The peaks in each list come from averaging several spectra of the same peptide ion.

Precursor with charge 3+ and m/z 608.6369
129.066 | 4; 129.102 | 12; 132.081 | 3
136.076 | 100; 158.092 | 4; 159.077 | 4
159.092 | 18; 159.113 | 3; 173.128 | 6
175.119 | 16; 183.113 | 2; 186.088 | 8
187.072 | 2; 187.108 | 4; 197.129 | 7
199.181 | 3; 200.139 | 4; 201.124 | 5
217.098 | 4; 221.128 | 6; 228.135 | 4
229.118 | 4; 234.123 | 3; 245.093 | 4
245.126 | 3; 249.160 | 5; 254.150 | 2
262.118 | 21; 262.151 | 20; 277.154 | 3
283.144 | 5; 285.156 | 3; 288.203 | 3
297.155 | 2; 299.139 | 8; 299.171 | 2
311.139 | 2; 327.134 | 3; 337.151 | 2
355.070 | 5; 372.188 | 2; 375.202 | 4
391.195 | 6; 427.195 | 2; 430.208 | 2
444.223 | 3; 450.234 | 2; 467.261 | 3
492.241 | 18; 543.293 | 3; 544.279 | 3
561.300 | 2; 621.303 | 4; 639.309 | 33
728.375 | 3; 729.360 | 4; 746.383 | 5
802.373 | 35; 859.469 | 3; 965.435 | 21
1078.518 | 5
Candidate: FNISVGQIYYFTESR - 99%
Calculated mass: 1822.8890 Da | Matched intensity: 81% | Bonds covered: 11 of 14 | Protein match: LPS-assembly protein LptD (lptD, P31554) | Location: 575-589 | Taxon: Escherichia coli
Assignments: 136.076 [Y immonium]; 802.373 [y6]; 639.309 [y5]; 965.435 [y7]; 262.118 [b2]; 262.151 [y2]; 492.241 [y4]; 175.119 [y1]; 186.088 [int(GQ)]; 299.139 [int(YY-CO)]; 391.195 [y3]; 173.128 [int(IS-CO)]; 283.144 [int(YF-CO)]; 201.124 [int(IS)]; 1078.518 [y8]; 746.383 [b7]; 249.160 [int(IY-CO)]; 228.135 [int(NI)]; 158.092 [y1-NH3]; 729.360 [b7-NH3]; 200.139 [int(NI-CO)]; 375.202 [b3]; 245.093 [b2-NH3]; 187.108 [int(SV)]; 621.303 [y5-H2O]; 543.293 [b5-H2O]; 245.126 [y2-NH3]; 859.469 [b8]; 159.113 [int(SV-CO)]; 234.123 [a2]; 444.223 [b4-H2O]; 285.156 [int(VGQ)]; 277.154 [int(IY)]; 544.279 [b5-NH3]; 728.375 [b7-H2O]; 327.134 [int(YY)]; 183.113 [int(IS-H2O)]; 561.300 [b5]; 299.171 [int(GQI)]; 372.188 [int(SVGQ)]; 311.139 [int(YF)]

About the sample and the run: Sample origin: Escherichia coli. Peptides were fragmented with HCD.